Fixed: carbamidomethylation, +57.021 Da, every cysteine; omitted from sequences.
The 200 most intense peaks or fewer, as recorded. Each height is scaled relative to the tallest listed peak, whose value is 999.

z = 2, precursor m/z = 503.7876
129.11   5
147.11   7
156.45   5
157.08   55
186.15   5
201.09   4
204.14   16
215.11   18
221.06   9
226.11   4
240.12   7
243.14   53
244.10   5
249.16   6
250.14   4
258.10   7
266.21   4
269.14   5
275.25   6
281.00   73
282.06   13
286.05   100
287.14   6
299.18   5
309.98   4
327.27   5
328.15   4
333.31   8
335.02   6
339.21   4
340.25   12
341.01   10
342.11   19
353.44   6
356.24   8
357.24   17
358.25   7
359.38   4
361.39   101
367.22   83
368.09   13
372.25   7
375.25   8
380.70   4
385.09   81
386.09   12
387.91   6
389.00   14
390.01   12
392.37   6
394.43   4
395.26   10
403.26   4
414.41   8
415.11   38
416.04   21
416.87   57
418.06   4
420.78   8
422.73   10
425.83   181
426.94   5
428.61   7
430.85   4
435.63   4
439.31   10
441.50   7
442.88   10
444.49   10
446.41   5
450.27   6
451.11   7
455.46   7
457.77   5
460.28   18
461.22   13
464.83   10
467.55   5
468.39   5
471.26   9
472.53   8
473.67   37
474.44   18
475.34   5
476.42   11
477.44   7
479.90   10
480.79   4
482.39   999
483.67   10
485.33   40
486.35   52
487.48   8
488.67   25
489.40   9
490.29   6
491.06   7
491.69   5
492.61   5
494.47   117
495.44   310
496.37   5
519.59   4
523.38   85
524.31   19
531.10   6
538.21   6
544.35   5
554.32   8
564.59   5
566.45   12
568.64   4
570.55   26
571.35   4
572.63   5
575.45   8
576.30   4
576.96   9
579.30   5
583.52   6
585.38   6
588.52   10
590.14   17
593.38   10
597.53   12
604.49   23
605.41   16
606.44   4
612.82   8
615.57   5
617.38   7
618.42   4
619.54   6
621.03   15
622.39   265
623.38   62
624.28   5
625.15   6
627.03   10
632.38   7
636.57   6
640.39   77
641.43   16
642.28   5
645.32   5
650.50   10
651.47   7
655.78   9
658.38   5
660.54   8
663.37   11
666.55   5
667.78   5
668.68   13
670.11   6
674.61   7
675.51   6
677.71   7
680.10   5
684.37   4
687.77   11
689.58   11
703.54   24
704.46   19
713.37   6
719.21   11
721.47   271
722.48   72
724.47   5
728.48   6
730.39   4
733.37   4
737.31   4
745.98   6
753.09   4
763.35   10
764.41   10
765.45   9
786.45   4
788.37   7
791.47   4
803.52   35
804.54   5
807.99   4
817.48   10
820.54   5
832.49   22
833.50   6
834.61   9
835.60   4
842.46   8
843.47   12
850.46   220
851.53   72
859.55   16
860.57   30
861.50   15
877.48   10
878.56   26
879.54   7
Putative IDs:
1. [+43.0058]-IEVVRYGK | 0.85
2. something unlisted | 0.15
Mass error: -0.1 ppm
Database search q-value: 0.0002
Source protein: Large ribosomal subunit protein bL19 (rplS, O31742)
Assignments: 157.08 [b1]; 286.05 [b2]; 361.39 [y6^2]; 367.22 [y3 or b3-18]; 385.09 [b3]; 386.09 [b3+i]; 425.83 [y7^2]; 523.38 [y4]; 524.31 [y4+i]; 622.39 [y5]; 640.39 [b5]; 641.43 [b5+i]; 703.54 [y6-18]; 721.47 [y6]; 722.48 [y6+i]; 803.52 [b6]; 804.54 [b6+i]; 850.46 [y7]; 851.53 [y7+i]; 860.57 [b7]; 861.50 [b7+i]

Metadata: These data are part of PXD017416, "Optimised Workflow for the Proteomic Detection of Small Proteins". organism=Bacillus subtilis subsp. subtilis str. 168. Sample conditions: strain: 168 trp+; material: cells; extract: Lys-C digest; method: LTQ Orbitrap Elite, CID. Note that fragmentation was by CID. Expect fragment mass errors of up to 0.5 m/z.